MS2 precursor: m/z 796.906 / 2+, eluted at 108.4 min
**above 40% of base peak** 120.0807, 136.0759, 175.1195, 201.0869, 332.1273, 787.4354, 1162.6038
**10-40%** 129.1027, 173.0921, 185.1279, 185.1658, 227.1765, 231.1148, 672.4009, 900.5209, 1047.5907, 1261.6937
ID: AEMVDFIDAELLAR (confidence 99%)
Elemental formula: C70H113N17O23S
Explained intensity: 82%
Backbone bonds with an ion: 8 of 13
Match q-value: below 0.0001
Neutral mass: 1591.797 Da
Peaks accounted for: F immonium 120.0807, a(2)+ 173.0921, y(1)+ 175.1195, int LA 185.1279, b(2)+ 201.0869, int LL 227.1765, int MV 231.1148, b(3)+ 332.1273, y(6)+ 672.4009, y(7)+ 787.4354, y(8)+ 900.5209, y(9)+ 1047.5907, y(10)+ 1162.6038, y(11)+ 1261.6937

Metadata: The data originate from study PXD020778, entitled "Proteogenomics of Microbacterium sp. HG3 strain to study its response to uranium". Species of origin: Microbacterium sp. Sample details: strain: HG3. Cleaved with trypsin. Source instrument: Q Exactive HF.